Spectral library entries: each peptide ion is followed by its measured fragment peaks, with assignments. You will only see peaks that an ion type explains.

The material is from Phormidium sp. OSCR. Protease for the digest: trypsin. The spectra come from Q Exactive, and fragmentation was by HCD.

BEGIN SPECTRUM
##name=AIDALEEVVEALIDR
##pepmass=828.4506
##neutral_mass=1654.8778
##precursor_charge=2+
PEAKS
m/z 157.13 intensidad 68 [a2]
m/z 159.08 intensidad 5 [int(DA-CO)]
m/z 175.12 intensidad 57 [y1]
m/z 185.13 intensidad 37 [b2]
m/z 187.07 intensidad 13 [int(DA)]
m/z 201.12 intensidad 7 [int(ID-CO)]
m/z 215.14 intensidad 5 [int(LE-CO)]
m/z 229.12 intensidad 12 [int(ID)]
m/z 243.13 intensidad 10 [int(LE)]
m/z 259.09 intensidad 4 [int(EE)]
m/z 273.12 intensidad 5 [y2-NH3]
m/z 282.14 intensidad 2 [b3-H2O]
m/z 290.14 intensidad 17 [y2]
m/z 300.15 intensidad 100 [b3]
m/z 314.17 intensidad 9 [int(ALE)]
m/z 343.20 intensidad 19 [a4]
m/z 371.19 intensidad 84 [b4]
m/z 403.23 intensidad 24 [y3]
m/z 413.24 intensidad 4 [int(IDAL)]
m/z 429.19 intensidad 11 [int(DALE)]
m/z 443.21 intensidad 3 [int(ALEE)]
m/z 456.28 intensidad 13 [a5]
m/z 471.24 intensidad 4 [int(LEEV)]
m/z 484.27 intensidad 11 [b5]
m/z 516.31 intensidad 19 [y4]
m/z 587.35 intensidad 42 [y5]
m/z 613.32 intensidad 9 [b6]
m/z 698.38 intensidad 4 [y6-H2O]
m/z 716.39 intensidad 42 [y6]
m/z 742.36 intensidad 10 [b7]
m/z 815.46 intensidad 82 [y7]
m/z 841.42 intensidad 8 [b8]
m/z 914.52 intensidad 48 [y8]
m/z 1025.55 intensidad 6 [y9-H2O]
m/z 1043.57 intensidad 60 [y9]
m/z 1154.60 intensidad 9 [y10-H2O]
m/z 1172.61 intensidad 96 [y10]
m/z 1285.69 intensidad 35 [y11]
m/z 1356.73 intensidad 11 [y12]
m/z 1471.75 intensidad 20 [y13]
END SPECTRUM
Confidence: 0.90

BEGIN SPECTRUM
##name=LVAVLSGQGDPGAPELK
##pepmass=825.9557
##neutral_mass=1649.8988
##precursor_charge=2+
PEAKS
m/z 129.10 intensidad 2 [y1-H2O]
m/z 130.09 intensidad 1 [y1-NH3]
m/z 143.12 intensidad 8 [int(VA-CO)]
m/z 171.11 intensidad 7 [int(VA)]
m/z 185.16 intensidad 23 [a2]
m/z 201.12 intensidad 1 [int(LS)]
m/z 213.16 intensidad 38 [b2]
m/z 227.10 intensidad 2 [int(PE)]
m/z 260.20 intensidad 14 [y2]
m/z 270.18 intensidad 8 [int(VAV)]
m/z 284.20 intensidad 76 [b3]
m/z 340.19 intensidad 6 [int(PEL)]
m/z 355.27 intensidad 19 [a4]
m/z 371.23 intensidad 8 [y3-H2O]
m/z 383.26 intensidad 33 [b4]
m/z 452.21 intensidad 2 [int(PGAPE)]
m/z 468.35 intensidad 2 [a5]
m/z 486.29 intensidad 53 [y4]
m/z 496.35 intensidad 7 [b5]
m/z 557.33 intensidad 2 [y5]
m/z 565.30 intensidad 2 [int(PGAPEL)]
m/z 711.40 intensidad 100 [y7]
m/z 883.45 intensidad 21 [y9]
m/z 940.50 intensidad 2 [b10]
m/z 994.49 intensidad 2 [y10-NH3]
m/z 1011.51 intensidad 3 [y10]
m/z 1068.53 intensidad 22 [y11]
m/z 1155.56 intensidad 35 [y12]
m/z 1268.65 intensidad 23 [y13]
m/z 1438.75 intensidad 3 [y15]
END SPECTRUM
Confidence: 0.99